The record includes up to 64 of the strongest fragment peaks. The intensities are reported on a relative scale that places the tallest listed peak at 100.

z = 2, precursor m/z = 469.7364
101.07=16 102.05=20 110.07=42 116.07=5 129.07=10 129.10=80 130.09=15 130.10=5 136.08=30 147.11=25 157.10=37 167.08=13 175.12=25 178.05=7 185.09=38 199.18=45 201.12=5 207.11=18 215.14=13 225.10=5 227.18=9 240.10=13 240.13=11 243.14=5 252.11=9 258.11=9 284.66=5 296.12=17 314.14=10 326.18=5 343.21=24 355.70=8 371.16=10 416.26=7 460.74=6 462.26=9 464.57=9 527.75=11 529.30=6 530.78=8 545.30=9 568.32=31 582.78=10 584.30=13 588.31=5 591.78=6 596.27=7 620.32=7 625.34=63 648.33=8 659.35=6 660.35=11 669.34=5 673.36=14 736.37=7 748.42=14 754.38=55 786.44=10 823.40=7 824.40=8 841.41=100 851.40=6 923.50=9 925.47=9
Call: PSEGPQPAR, confident
Modifications: none | Formula: C39H63N13O14 | Precursor mass error: -3.7 ppm | Precursor neutral mass: 937.458 Da | Termini: one end was not made by the enzyme | Order not shown by the fragments: P5-Q6, P7-A8
Labelled peaks:
  101.07 immonium Q
  102.05 immonium E
  157.10 a2
  167.08 b2-H2O
  175.12 y1
  185.09 b2
  284.66 y5^2
  296.12 b3-H2O
  314.14 b3
  326.18 y3-NH3
  343.21 y3
  371.16 b4
  460.74 parent-H2O^2
  568.32 y5
  625.34 y6
  736.37 y7-H2O
  754.38 y7
  823.40 y8-H2O
  841.41 y8

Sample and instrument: This sample is of Cricetulus griseus origin. The sample: strain: CHO-K1 (monoclonal antibody producing); material: cells; medium: SFM-II; treatment: temperature shift to 31 °C. The digest was prepared with trypsin. Instrument: Orbitrap Eclipse (fragmentation by HCD).